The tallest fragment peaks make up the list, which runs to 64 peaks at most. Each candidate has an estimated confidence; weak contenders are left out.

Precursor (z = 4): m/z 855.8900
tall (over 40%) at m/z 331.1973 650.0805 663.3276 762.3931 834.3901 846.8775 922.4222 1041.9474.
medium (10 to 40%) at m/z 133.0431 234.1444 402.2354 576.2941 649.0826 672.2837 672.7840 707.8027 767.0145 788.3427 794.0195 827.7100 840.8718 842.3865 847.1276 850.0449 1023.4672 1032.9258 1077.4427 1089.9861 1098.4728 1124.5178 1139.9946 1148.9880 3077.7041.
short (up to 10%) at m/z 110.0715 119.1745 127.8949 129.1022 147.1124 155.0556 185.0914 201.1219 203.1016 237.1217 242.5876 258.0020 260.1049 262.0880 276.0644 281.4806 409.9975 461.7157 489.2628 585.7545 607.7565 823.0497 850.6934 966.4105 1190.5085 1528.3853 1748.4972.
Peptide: EVTSAHTAEETTGNN[Deamidated]HSSLDLTTTC[Carbamidomethyl]VSSSAPSK, probability 45%; or EVTSAHTAEETTGN[Deamidated]NHSSLDLTTTC[Carbamidomethyl]VSSSAPSK, probability 40%
Protein's organism: Homo sapiens
Assignments, assuming the first: 110.0715 imm(H) | 129.1022 y(1)-H2O | 133.0431 imm(C(cam)) | 147.1124 y(1) | 185.0914 int. PS | 201.1219 a(2) | 203.1016 int. TT | 234.1444 y(2) | 260.1049 int. C[Carbamidomethyl]V | 331.1973 y(3) | 402.2354 y(4) | 461.7157 y(9)++ | 489.2628 y(5) | 576.2941 y(6) | 663.3276 y(7) | 762.3931 y(8) | 840.8718 b(16)++ | 922.4222 y(9) | 1023.4672 y(10) | 1032.9258 b(20)-H2O++ | 1041.9474 b(20)++ | 1089.9861 b(21)-NH3++ | 1098.4728 b(21)++ | 1124.5178 y(11) | 1139.9946 b(22)-H2O++ | 1148.9880 b(22)++ | 1190.5085 b(23)-H2O++

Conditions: The sample analysed here came from Homo sapiens. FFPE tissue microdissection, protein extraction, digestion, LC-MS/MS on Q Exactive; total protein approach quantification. Enzyme: trypsin. Fragmentation type: HCD.